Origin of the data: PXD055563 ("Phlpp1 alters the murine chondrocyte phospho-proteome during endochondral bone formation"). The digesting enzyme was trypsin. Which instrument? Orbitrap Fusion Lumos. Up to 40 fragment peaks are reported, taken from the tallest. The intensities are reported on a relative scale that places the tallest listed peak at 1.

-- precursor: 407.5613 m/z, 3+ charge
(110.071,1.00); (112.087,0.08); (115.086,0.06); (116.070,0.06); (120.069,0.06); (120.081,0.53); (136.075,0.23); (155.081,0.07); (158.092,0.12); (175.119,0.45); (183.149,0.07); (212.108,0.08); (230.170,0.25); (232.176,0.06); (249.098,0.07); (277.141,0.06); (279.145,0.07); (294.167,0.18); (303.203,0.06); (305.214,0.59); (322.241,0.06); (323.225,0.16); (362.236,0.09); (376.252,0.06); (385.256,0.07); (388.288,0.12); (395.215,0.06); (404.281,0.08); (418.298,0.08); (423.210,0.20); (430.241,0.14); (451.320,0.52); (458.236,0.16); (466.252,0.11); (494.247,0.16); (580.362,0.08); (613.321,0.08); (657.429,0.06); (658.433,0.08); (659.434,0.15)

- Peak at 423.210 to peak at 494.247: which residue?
  The spacing comes out at 71.037. That corresponds to alanine (A), residue mass 71.037.

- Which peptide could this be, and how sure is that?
  RHEAFEK(+304.21)
Estimated confidence: 0.98
Competing matches: none

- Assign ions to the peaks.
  [(451.320, "y1"), (580.362, "y2"), (294.167, "b2"), (423.210, "b3"), (212.108, "b3²⁺"), (494.247, "b4"), (277.141, "b2-NH3"), (395.215, "a3"), (466.252, "a4"), (110.071, "imm H"), (112.087, "imm R-NH3"), (120.081, "imm F"), (305.214, "intact tag")]

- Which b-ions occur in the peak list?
  b2, b3 and b4.

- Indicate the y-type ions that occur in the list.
  y1 and y2.